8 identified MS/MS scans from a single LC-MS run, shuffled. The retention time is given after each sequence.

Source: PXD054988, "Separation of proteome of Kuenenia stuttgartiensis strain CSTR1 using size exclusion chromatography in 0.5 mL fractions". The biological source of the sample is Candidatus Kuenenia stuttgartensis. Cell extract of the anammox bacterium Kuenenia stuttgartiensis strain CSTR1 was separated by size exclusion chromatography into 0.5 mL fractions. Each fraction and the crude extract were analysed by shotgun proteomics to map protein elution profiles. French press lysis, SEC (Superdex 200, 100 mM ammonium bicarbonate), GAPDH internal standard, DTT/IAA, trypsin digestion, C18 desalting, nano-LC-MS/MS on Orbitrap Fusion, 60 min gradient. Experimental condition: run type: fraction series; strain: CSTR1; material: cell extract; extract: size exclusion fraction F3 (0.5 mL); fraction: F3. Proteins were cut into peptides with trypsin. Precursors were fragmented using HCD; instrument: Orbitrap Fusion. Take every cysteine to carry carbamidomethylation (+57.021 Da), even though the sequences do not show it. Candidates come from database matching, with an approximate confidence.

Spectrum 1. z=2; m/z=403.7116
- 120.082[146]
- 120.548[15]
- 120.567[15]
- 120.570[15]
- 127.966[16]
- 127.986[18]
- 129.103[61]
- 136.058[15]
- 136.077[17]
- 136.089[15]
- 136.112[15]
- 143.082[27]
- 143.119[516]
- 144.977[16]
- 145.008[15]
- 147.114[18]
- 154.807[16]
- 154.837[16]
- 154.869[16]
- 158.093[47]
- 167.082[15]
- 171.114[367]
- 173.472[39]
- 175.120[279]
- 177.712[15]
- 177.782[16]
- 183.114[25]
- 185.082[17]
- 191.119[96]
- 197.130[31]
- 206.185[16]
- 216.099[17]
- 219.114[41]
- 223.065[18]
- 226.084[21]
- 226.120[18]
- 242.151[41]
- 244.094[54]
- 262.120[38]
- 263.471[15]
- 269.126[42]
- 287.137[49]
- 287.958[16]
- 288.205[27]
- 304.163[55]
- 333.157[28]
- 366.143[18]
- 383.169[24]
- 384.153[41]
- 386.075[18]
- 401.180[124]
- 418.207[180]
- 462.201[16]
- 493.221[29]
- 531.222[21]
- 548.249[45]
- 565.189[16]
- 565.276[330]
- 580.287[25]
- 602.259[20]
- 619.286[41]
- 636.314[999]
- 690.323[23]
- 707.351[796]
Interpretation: VAAFNER
Est. probability: 99%
Explained peaks:
- 120.082[146] "imm F"
- 120.548[15] "n/a"
- 120.567[15] "n/a"
- 120.570[15] "n/a"
- 127.966[16] "n/a"
- 127.986[18] "n/a"
- 129.103[61] "n/a"
- 136.058[15] "n/a"
- 136.077[17] "n/a"
- 136.089[15] "n/a"
- 136.112[15] "n/a"
- 143.082[27] "int AA"
- 143.119[516] "a2"
- 144.977[16] "n/a"
- 145.008[15] "n/a"
- 147.114[18] "n/a"
- 154.807[16] "n/a"
- 154.837[16] "n/a"
- 154.869[16] "n/a"
- 158.093[47] "y1-NH3"
- 167.082[15] "n/a"
- 171.114[367] "b2"
- 173.472[39] "n/a"
- 175.120[279] "y1"
- 177.712[15] "n/a"
- 177.782[16] "n/a"
- 183.114[25] "n/a"
- 185.082[17] "n/a"
- 191.119[96] "int AF-CO"
- 197.130[31] "n/a"
- 206.185[16] "n/a"
- 216.099[17] "int NE-CO"
- 219.114[41] "int AF"
- 223.065[18] "n/a"
- 226.084[21] "int NE-H2O"
- 226.120[18] "n/a"
- 242.151[41] "b3"
- 244.094[54] "int NE"
- 262.120[38] "int FN"
- 263.471[15] "n/a"
- 269.126[42] "n/a"
- 287.137[49] "y2-NH3"
- 287.958[16] "n/a"
- 288.205[27] "n/a"
- 304.163[55] "y2"
- 333.157[28] "int AFN"
- 366.143[18] "n/a"
- 383.169[24] "n/a"
- 384.153[41] "n/a"
- 386.075[18] "n/a"
- 401.180[124] "y3-NH3"
- 418.207[180] "y3"
- 462.201[16] "int AFNE"
- 493.221[29] "n/a"
- 531.222[21] "n/a"
- 548.249[45] "y4-NH3"
- 565.189[16] "n/a"
- 565.276[330] "y4"
- 580.287[25] "n/a"
- 602.259[20] "n/a"
- 619.286[41] "y5-NH3"
- 636.314[999] "y5"
- 690.323[23] "y6-NH3"
- 707.351[796] "y6"
Recorded at 14.7 min

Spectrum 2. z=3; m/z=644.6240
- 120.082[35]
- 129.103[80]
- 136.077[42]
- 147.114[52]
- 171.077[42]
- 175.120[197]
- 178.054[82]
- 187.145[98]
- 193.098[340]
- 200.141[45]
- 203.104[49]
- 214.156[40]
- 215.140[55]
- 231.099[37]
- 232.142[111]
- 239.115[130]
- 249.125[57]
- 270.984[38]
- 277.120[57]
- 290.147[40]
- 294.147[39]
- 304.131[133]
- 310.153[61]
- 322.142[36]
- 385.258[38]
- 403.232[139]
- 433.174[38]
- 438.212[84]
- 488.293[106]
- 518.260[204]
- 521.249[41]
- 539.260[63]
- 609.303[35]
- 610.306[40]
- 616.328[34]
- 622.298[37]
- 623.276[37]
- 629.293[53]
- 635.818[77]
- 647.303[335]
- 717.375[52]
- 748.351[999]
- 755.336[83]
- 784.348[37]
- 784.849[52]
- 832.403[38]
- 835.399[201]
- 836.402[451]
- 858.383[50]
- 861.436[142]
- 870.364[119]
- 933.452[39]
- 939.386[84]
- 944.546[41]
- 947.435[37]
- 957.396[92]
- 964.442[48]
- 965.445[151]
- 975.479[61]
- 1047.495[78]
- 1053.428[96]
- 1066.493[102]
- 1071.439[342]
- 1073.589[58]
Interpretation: THAQTTDDSNITEDIDR
Est. probability: 99%
Explained peaks:
- 120.082[35] "n/a"
- 129.103[80] "n/a"
- 136.077[42] "n/a"
- 147.114[52] "n/a"
- 171.077[42] "n/a"
- 175.120[197] "y1"
- 178.054[82] "n/a"
- 187.145[98] "int IT-CO"
- 193.098[340] "n/a"
- 200.141[45] "n/a"
- 203.104[49] "int TT"
- 214.156[40] "n/a"
- 215.140[55] "int IT"
- 231.099[37] "int TE"
- 232.142[111] "n/a"
- 239.115[130] "b2"
- 249.125[57] "n/a"
- 270.984[38] "n/a"
- 277.120[57] "n/a"
- 290.147[40] "y2"
- 294.147[39] "n/a"
- 304.131[133] "n/a"
- 310.153[61] "b3"
- 322.142[36] "n/a"
- 385.258[38] "n/a"
- 403.232[139] "y3"
- 433.174[38] "n/a"
- 438.212[84] "b4"
- 488.293[106] "n/a"
- 518.260[204] "y4"
- 521.249[41] "b5-H2O"
- 539.260[63] "b5"
- 609.303[35] "n/a"
- 610.306[40] "n/a"
- 616.328[34] "n/a"
- 622.298[37] "b6-H2O"
- 623.276[37] "b6-NH3"
- 629.293[53] "y5-H2O"
- 635.818[77] "n/a"
- 647.303[335] "y5"
- 717.375[52] "n/a"
- 748.351[999] "y6"
- 755.336[83] "b7"
- 784.348[37] "n/a"
- 784.849[52] "n/a"
- 832.403[38] "n/a"
- 835.399[201] "n/a"
- 836.402[451] "n/a"
- 858.383[50] "n/a"
- 861.436[142] "y7"
- 870.364[119] "b8"
- 933.452[39] "n/a"
- 939.386[84] "b9-H2O"
- 944.546[41] "n/a"
- 947.435[37] "n/a"
- 957.396[92] "b9"
- 964.442[48] "n/a"
- 965.445[151] "n/a"
- 975.479[61] "y8"
- 1047.495[78] "n/a"
- 1053.428[96] "b10-H2O"
- 1066.493[102] "n/a"
- 1071.439[342] "b10"
- 1073.589[58] "n/a"
Recorded at 17.8 min

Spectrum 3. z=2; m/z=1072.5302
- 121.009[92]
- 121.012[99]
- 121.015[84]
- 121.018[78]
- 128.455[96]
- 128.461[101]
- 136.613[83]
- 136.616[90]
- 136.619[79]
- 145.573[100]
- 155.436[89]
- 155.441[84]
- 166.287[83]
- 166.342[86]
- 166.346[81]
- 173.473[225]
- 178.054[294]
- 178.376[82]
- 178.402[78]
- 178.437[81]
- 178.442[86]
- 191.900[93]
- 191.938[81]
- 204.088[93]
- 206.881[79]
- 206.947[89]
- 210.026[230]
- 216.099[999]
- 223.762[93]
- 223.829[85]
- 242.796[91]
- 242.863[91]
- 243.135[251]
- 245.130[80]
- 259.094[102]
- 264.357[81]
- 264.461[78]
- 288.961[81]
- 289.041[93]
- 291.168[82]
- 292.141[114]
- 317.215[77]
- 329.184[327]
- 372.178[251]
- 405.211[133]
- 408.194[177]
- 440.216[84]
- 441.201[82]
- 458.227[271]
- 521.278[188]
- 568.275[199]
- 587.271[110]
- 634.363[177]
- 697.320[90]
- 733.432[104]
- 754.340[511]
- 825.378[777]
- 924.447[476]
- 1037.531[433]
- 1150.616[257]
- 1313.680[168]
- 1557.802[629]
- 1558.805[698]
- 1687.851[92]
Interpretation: SQLEEPFYLLVAGEYNSGK
Est. probability: 99%
Explained peaks:
- 121.009[92] "n/a"
- 121.012[99] "n/a"
- 121.015[84] "n/a"
- 121.018[78] "n/a"
- 128.455[96] "n/a"
- 128.461[101] "n/a"
- 136.613[83] "n/a"
- 136.616[90] "n/a"
- 136.619[79] "n/a"
- 145.573[100] "n/a"
- 155.436[89] "n/a"
- 155.441[84] "n/a"
- 166.287[83] "n/a"
- 166.342[86] "n/a"
- 166.346[81] "n/a"
- 173.473[225] "n/a"
- 178.054[294] "n/a"
- 178.376[82] "n/a"
- 178.402[78] "n/a"
- 178.437[81] "n/a"
- 178.442[86] "n/a"
- 191.900[93] "n/a"
- 191.938[81] "n/a"
- 204.088[93] "n/a"
- 206.881[79] "n/a"
- 206.947[89] "n/a"
- 210.026[230] "n/a"
- 216.099[999] "b2"
- 223.762[93] "n/a"
- 223.829[85] "n/a"
- 242.796[91] "n/a"
- 242.863[91] "n/a"
- 243.135[251] "int LE"
- 245.130[80] "int PF"
- 259.094[102] "int EE"
- 264.357[81] "n/a"
- 264.461[78] "n/a"
- 288.961[81] "n/a"
- 289.041[93] "n/a"
- 291.168[82] "y3"
- 292.141[114] "n/a"
- 317.215[77] "n/a"
- 329.184[327] "b3"
- 372.178[251] "int LEE"
- 405.211[133] "y4"
- 408.194[177] "int PFY"
- 440.216[84] "b4-H2O"
- 441.201[82] "b4-NH3"
- 458.227[271] "b4"
- 521.278[188] "int PFYL"
- 568.275[199] "y5"
- 587.271[110] "b5"
- 634.363[177] "int PFYLL"
- 697.320[90] "y6"
- 733.432[104] "int PFYLLV"
- 754.340[511] "y7"
- 825.378[777] "y8"
- 924.447[476] "y9"
- 1037.531[433] "y10"
- 1150.616[257] "y11"
- 1313.680[168] "y12"
- 1557.802[629] "y14"
- 1558.805[698] "y14 isotope"
- 1687.851[92] "n/a"
Recorded at 33.6 min

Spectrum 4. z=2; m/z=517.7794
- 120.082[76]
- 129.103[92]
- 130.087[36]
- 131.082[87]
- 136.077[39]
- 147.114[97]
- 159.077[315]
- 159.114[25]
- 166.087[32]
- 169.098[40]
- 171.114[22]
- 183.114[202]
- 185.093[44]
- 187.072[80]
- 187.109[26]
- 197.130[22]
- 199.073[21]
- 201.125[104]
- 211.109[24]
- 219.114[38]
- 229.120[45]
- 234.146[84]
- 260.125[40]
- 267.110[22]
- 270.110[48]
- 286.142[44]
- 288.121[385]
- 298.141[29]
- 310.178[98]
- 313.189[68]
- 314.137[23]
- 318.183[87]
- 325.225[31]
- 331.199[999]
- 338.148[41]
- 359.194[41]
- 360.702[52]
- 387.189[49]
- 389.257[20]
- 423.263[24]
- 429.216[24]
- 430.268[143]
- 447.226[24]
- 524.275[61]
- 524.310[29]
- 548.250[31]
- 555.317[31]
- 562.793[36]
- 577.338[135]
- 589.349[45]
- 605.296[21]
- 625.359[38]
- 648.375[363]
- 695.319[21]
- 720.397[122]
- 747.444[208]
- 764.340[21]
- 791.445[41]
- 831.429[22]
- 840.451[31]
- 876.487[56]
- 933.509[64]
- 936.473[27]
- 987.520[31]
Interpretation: TGEVAFVPSK
Est. probability: 99%
Explained peaks:
- 120.082[76] "imm F"
- 129.103[92] "y1-H2O"
- 130.087[36] "y1-NH3"
- 131.082[87] "a2"
- 136.077[39] "n/a"
- 147.114[97] "y1"
- 159.077[315] "b2"
- 159.114[25] "n/a"
- 166.087[32] "n/a"
- 169.098[40] "n/a"
- 171.114[22] "int VA"
- 183.114[202] "n/a"
- 185.093[44] "int PS"
- 187.072[80] "int GE"
- 187.109[26] "n/a"
- 197.130[22] "int VP"
- 199.073[21] "n/a"
- 201.125[104] "int EV-CO"
- 211.109[24] "int EV-H2O"
- 219.114[38] "int AF"
- 229.120[45] "int EV"
- 234.146[84] "y2"
- 260.125[40] "a3"
- 267.110[22] "n/a"
- 270.110[48] "b3-H2O"
- 286.142[44] "int GEV"
- 288.121[385] "b3"
- 298.141[29] "n/a"
- 310.178[98] "n/a"
- 313.189[68] "y3-H2O"
- 314.137[23] "n/a"
- 318.183[87] "int VAF"
- 325.225[31] "n/a"
- 331.199[999] "y3"
- 338.148[41] "n/a"
- 359.194[41] "a4"
- 360.702[52] "n/a"
- 387.189[49] "b4"
- 389.257[20] "n/a"
- 423.263[24] "n/a"
- 429.216[24] "n/a"
- 430.268[143] "y4"
- 447.226[24] "int EVAF"
- 524.275[61] "n/a"
- 524.310[29] "n/a"
- 548.250[31] "n/a"
- 555.317[31] "n/a"
- 562.793[36] "n/a"
- 577.338[135] "y5"
- 589.349[45] "n/a"
- 605.296[21] "b6"
- 625.359[38] "n/a"
- 648.375[363] "y6"
- 695.319[21] "n/a"
- 720.397[122] "n/a"
- 747.444[208] "y7"
- 764.340[21] "n/a"
- 791.445[41] "n/a"
- 831.429[22] "n/a"
- 840.451[31] "n/a"
- 876.487[56] "y8"
- 933.509[64] "y9"
- 936.473[27] "n/a"
- 987.520[31] "n/a"
Recorded at 19.2 min

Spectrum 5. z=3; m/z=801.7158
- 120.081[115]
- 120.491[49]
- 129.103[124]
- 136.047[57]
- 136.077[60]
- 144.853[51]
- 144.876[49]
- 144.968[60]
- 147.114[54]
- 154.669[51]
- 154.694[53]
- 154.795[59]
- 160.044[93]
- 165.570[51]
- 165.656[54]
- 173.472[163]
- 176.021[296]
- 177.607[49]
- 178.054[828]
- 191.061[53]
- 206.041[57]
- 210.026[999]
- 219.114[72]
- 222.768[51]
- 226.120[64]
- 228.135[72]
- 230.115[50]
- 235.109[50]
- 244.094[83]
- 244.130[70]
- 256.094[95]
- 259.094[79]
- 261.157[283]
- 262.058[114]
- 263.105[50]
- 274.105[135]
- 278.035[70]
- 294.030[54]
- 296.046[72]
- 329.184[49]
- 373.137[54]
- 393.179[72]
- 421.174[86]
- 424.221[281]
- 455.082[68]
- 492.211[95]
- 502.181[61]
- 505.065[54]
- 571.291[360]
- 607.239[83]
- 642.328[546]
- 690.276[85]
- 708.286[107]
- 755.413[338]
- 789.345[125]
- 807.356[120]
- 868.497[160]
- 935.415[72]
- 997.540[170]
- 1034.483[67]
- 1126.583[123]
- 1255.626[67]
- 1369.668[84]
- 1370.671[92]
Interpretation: ASDFADTVQVNEEELIAFYNK
Est. probability: 99%
Explained peaks:
- 120.081[115] "imm F"
- 120.491[49] "n/a"
- 129.103[124] "y1-H2O"
- 136.047[57] "n/a"
- 136.077[60] "imm Y"
- 144.853[51] "n/a"
- 144.876[49] "n/a"
- 144.968[60] "n/a"
- 147.114[54] "y1"
- 154.669[51] "n/a"
- 154.694[53] "n/a"
- 154.795[59] "n/a"
- 160.044[93] "n/a"
- 165.570[51] "n/a"
- 165.656[54] "n/a"
- 173.472[163] "n/a"
- 176.021[296] "n/a"
- 177.607[49] "n/a"
- 178.054[828] "n/a"
- 191.061[53] "n/a"
- 206.041[57] "n/a"
- 210.026[999] "n/a"
- 219.114[72] "int FA"
- 222.768[51] "n/a"
- 226.120[64] "n/a"
- 228.135[72] "int VQ"
- 230.115[50] "n/a"
- 235.109[50] "int DF-CO"
- 244.094[83] "int NE"
- 244.130[70] "y2-NH3"
- 256.094[95] "b3-H2O"
- 259.094[79] "int EE"
- 261.157[283] "y2"
- 262.058[114] "n/a"
- 263.105[50] "int DF"
- 274.105[135] "b3"
- 278.035[70] "n/a"
- 294.030[54] "n/a"
- 296.046[72] "n/a"
- 329.184[49] "int TVQ"
- 373.137[54] "int NEE"
- 393.179[72] "a4"
- 421.174[86] "b4"
- 424.221[281] "y3"
- 455.082[68] "n/a"
- 492.211[95] "b5"
- 502.181[61] "int NEEE"
- 505.065[54] "n/a"
- 571.291[360] "y4"
- 607.239[83] "b6"
- 642.328[546] "y5"
- 690.276[85] "b7-H2O"
- 708.286[107] "b7"
- 755.413[338] "y6"
- 789.345[125] "b8-H2O"
- 807.356[120] "b8"
- 868.497[160] "y7"
- 935.415[72] "b9"
- 997.540[170] "y8"
- 1034.483[67] "b10"
- 1126.583[123] "y9"
- 1255.626[67] "y10"
- 1369.668[84] "y11"
- 1370.671[92] "y11 isotope"
Recorded at 33.8 min

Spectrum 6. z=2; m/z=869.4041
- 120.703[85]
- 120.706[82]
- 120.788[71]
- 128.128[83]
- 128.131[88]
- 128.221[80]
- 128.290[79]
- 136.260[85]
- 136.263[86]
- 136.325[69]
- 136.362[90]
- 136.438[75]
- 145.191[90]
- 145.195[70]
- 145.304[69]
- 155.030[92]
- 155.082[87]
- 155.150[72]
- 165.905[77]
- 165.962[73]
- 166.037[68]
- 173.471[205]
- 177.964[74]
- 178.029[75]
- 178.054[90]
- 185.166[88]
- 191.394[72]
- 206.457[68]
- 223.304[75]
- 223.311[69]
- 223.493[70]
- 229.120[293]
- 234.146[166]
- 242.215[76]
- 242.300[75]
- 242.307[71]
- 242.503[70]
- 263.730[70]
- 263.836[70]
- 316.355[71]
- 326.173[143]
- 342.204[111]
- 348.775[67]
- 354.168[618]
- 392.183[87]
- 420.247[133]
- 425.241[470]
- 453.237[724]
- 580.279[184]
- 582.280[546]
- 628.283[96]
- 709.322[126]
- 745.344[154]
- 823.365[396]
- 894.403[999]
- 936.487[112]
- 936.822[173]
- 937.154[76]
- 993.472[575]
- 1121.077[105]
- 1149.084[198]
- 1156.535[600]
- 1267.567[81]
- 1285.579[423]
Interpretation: (pyro)-QELVEYVANECSVSK
Est. probability: 99%
Explained peaks:
- 120.703[85] "n/a"
- 120.706[82] "n/a"
- 120.788[71] "n/a"
- 128.128[83] "n/a"
- 128.131[88] "n/a"
- 128.221[80] "n/a"
- 128.290[79] "n/a"
- 136.260[85] "n/a"
- 136.263[86] "n/a"
- 136.325[69] "n/a"
- 136.362[90] "n/a"
- 136.438[75] "n/a"
- 145.191[90] "n/a"
- 145.195[70] "n/a"
- 145.304[69] "n/a"
- 155.030[92] "n/a"
- 155.082[87] "n/a"
- 155.150[72] "n/a"
- 165.905[77] "n/a"
- 165.962[73] "n/a"
- 166.037[68] "n/a"
- 173.471[205] "n/a"
- 177.964[74] "n/a"
- 178.029[75] "n/a"
- 178.054[90] "n/a"
- 185.166[88] "n/a"
- 191.394[72] "n/a"
- 206.457[68] "n/a"
- 223.304[75] "n/a"
- 223.311[69] "n/a"
- 223.493[70] "n/a"
- 229.120[293] "int VE"
- 234.146[166] "y2"
- 242.215[76] "n/a"
- 242.300[75] "n/a"
- 242.307[71] "n/a"
- 242.503[70] "n/a"
- 263.730[70] "n/a"
- 263.836[70] "n/a"
- 316.355[71] "n/a"
- 326.173[143] "a3"
- 342.204[111] "int ELV"
- 348.775[67] "n/a"
- 354.168[618] "b3"
- 392.183[87] "int VEY"
- 420.247[133] "y4"
- 425.241[470] "a4"
- 453.237[724] "b4"
- 580.279[184] "y5"
- 582.280[546] "b5"
- 628.283[96] "n/a"
- 709.322[126] "y6"
- 745.344[154] "b6"
- 823.365[396] "y7"
- 894.403[999] "y8"
- 936.487[112] "n/a"
- 936.822[173] "n/a"
- 937.154[76] "n/a"
- 993.472[575] "y9"
- 1121.077[105] "n/a"
- 1149.084[198] "n/a"
- 1156.535[600] "y10"
- 1267.567[81] "y11-H2O"
- 1285.579[423] "y11"
Recorded at 29.8 min

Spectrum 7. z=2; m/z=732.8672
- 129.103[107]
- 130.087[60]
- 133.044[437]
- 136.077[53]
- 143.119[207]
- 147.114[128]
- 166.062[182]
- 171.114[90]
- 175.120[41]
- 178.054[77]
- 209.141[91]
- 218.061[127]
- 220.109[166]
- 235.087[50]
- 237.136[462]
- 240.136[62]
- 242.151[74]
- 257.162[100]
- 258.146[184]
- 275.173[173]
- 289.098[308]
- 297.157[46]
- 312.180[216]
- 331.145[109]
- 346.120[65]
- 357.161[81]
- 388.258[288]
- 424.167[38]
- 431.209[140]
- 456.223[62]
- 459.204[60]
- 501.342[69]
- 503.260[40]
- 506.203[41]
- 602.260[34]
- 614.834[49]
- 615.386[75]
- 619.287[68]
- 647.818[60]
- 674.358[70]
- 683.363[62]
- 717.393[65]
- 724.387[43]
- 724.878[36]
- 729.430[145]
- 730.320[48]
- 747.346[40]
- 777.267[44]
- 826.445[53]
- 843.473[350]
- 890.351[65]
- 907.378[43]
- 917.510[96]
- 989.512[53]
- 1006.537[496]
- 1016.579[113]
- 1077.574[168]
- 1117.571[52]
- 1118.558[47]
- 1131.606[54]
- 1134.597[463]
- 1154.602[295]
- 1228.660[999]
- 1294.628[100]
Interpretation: GLCGAYNNNIIQK
Est. probability: 99%
Explained peaks:
- 129.103[107] "y1-H2O"
- 130.087[60] "y1-NH3"
- 133.044[437] "imm C(cam)"
- 136.077[53] "imm Y"
- 143.119[207] "a2"
- 147.114[128] "y1"
- 166.062[182] "n/a"
- 171.114[90] "b2"
- 175.120[41] "n/a"
- 178.054[77] "n/a"
- 209.141[91] "n/a"
- 218.061[127] "n/a"
- 220.109[166] "n/a"
- 235.087[50] "n/a"
- 237.136[462] "n/a"
- 240.136[62] "n/a"
- 242.151[74] "n/a"
- 257.162[100] "y2-H2O"
- 258.146[184] "y2-NH3"
- 275.173[173] "y2"
- 289.098[308] "int CGA"
- 297.157[46] "n/a"
- 312.180[216] "n/a"
- 331.145[109] "b3"
- 346.120[65] "n/a"
- 357.161[81] "n/a"
- 388.258[288] "y3"
- 424.167[38] "n/a"
- 431.209[140] "a5"
- 456.223[62] "int NNNI"
- 459.204[60] "b5"
- 501.342[69] "y4"
- 503.260[40] "n/a"
- 506.203[41] "int YNNN"
- 602.260[34] "n/a"
- 614.834[49] "n/a"
- 615.386[75] "y5"
- 619.287[68] "n/a"
- 647.818[60] "y11++"
- 674.358[70] "n/a"
- 683.363[62] "n/a"
- 717.393[65] "n/a"
- 724.387[43] "n/a"
- 724.878[36] "n/a"
- 729.430[145] "y6"
- 730.320[48] "n/a"
- 747.346[40] "n/a"
- 777.267[44] "n/a"
- 826.445[53] "y7-NH3"
- 843.473[350] "y7"
- 890.351[65] "n/a"
- 907.378[43] "n/a"
- 917.510[96] "n/a"
- 989.512[53] "y8-NH3"
- 1006.537[496] "y8"
- 1016.579[113] "n/a"
- 1077.574[168] "y9"
- 1117.571[52] "y10-NH3"
- 1118.558[47] "n/a"
- 1131.606[54] "n/a"
- 1134.597[463] "y10"
- 1154.602[295] "n/a"
- 1228.660[999] "n/a"
- 1294.628[100] "y11"
Recorded at 20.4 min

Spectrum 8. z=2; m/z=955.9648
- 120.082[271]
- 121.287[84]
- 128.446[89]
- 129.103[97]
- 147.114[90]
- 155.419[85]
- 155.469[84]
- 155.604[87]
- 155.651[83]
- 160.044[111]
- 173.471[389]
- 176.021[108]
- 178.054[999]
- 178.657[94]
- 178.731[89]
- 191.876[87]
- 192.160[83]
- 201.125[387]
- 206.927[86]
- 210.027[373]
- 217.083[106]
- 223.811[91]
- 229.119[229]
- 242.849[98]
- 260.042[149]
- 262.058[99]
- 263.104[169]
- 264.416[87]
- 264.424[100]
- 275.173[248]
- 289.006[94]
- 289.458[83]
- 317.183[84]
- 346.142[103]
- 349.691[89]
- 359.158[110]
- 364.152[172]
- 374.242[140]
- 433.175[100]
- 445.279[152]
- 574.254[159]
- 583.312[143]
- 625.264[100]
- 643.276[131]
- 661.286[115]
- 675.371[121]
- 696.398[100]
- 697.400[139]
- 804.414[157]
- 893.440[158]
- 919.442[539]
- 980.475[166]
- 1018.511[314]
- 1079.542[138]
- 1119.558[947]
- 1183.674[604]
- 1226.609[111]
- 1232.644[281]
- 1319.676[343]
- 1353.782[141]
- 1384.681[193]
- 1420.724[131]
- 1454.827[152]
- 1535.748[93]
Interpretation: EVFDTSITVDETEAVGAK
Est. probability: 99%
Explained peaks:
- 120.082[271] "imm F"
- 121.287[84] "n/a"
- 128.446[89] "n/a"
- 129.103[97] "y1-H2O"
- 147.114[90] "y1"
- 155.419[85] "n/a"
- 155.469[84] "n/a"
- 155.604[87] "n/a"
- 155.651[83] "n/a"
- 160.044[111] "n/a"
- 173.471[389] "n/a"
- 176.021[108] "n/a"
- 178.054[999] "n/a"
- 178.657[94] "n/a"
- 178.731[89] "n/a"
- 191.876[87] "n/a"
- 192.160[83] "n/a"
- 201.125[387] "a2"
- 206.927[86] "n/a"
- 210.027[373] "n/a"
- 217.083[106] "int DT"
- 223.811[91] "n/a"
- 229.119[229] "b2"
- 242.849[98] "n/a"
- 260.042[149] "n/a"
- 262.058[99] "n/a"
- 263.104[169] "int FD"
- 264.416[87] "n/a"
- 264.424[100] "n/a"
- 275.173[248] "y3"
- 289.006[94] "n/a"
- 289.458[83] "n/a"
- 317.183[84] "n/a"
- 346.142[103] "int FDT-H2O"
- 349.691[89] "n/a"
- 359.158[110] "n/a"
- 364.152[172] "int FDT"
- 374.242[140] "y4"
- 433.175[100] "n/a"
- 445.279[152] "y5"
- 574.254[159] "b5-H2O"
- 583.312[143] "n/a"
- 625.264[100] "n/a"
- 643.276[131] "n/a"
- 661.286[115] "b6-H2O"
- 675.371[121] "y7"
- 696.398[100] "n/a"
- 697.400[139] "n/a"
- 804.414[157] "y8"
- 893.440[158] "n/a"
- 919.442[539] "y9"
- 980.475[166] "n/a"
- 1018.511[314] "y10"
- 1079.542[138] "n/a"
- 1119.558[947] "y11"
- 1183.674[604] "n/a"
- 1226.609[111] "n/a"
- 1232.644[281] "y12"
- 1319.676[343] "y13"
- 1353.782[141] "n/a"
- 1384.681[193] "n/a"
- 1420.724[131] "y14"
- 1454.827[152] "n/a"
- 1535.748[93] "y15"
Recorded at 26.2 min